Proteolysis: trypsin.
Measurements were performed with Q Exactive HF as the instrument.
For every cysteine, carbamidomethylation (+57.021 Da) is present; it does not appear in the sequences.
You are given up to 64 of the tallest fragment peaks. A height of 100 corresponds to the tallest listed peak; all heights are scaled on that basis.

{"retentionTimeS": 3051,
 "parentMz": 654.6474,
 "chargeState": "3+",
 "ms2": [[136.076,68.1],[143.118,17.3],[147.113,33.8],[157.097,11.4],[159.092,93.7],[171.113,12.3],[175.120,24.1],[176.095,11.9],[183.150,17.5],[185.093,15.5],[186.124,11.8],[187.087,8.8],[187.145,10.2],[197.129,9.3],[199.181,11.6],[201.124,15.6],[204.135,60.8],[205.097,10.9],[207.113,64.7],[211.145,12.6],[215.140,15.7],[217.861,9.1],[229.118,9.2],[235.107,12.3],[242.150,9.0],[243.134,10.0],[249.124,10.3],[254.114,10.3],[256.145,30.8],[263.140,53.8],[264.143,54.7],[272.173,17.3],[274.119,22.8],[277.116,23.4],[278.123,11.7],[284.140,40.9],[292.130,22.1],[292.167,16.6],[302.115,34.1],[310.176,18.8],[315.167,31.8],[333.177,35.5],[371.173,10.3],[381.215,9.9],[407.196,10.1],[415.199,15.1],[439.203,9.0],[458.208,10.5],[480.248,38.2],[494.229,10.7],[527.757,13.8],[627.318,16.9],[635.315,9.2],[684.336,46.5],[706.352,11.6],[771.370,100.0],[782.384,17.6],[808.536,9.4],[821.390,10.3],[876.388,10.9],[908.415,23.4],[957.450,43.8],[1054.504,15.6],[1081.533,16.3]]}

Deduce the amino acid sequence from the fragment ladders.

The 3+ precursor at m/z 654.6474 corresponds to a neutral mass of 1960.920 Da.

Here is the y series, read from the C-terminus and starting from water plus a proton (19.018):
y1 147.113: +128.095 = K
y2 204.135: +57.022 = G
y3 333.177: +129.042 = E
y4 480.248: +147.071 = F
y5 627.318: +147.070 = F
y6 684.336: +57.018 = G
y7 771.370: +87.034 = S
y8 957.450: +186.080 = W
y9 1054.504: +97.054 = P
Taking the last y ion from MH+ leaves 907.42 = a gap, left open

b series, reading in from the N-terminus, initial value a proton (1.007):
b2 292.167: +291.160 = possibly K + Y (order not shown)
b3 407.196: +115.029 = D
b5 706.352: +299.156 = possibly L/I + W (order not shown)
b6 821.390: +115.038 = D
b7 908.415: +87.025 = S

From these steps alone: [291.160]D[299.156]DSPWSGFFEGK.

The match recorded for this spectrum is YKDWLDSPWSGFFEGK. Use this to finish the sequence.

291.160 = YK (calculated 291.158)
299.156 = WL (calculated 299.163)
The whole peptide comes to 1960.900 Da, against 1960.920 measured.

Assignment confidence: almost certain
Peaks accounted for:
136.076  Imm-Y
147.113  y1
157.097  internal SP-28
159.092  Imm-W
185.093  internal SP
186.124  y2-18
201.124  internal LD-28
204.135  y2
205.097  internal GF
229.118  internal LD
256.145  internal PW-28
274.119  internal WS
284.140  internal PW
292.130  internal SGF
292.167  b2
302.115  internal DW
315.167  y3-18
333.177  y3
371.173  internal SPW
407.196  b3
415.199  internal DWL
439.203  internal SGFF
458.208  internal SPWS
480.248  y4
494.229  b8-18^2+
527.757  y9^2+
627.318  y5
684.336  y6
706.352  b5
771.370  y7
821.390  b6
908.415  b7
957.450  y8
1054.504  y9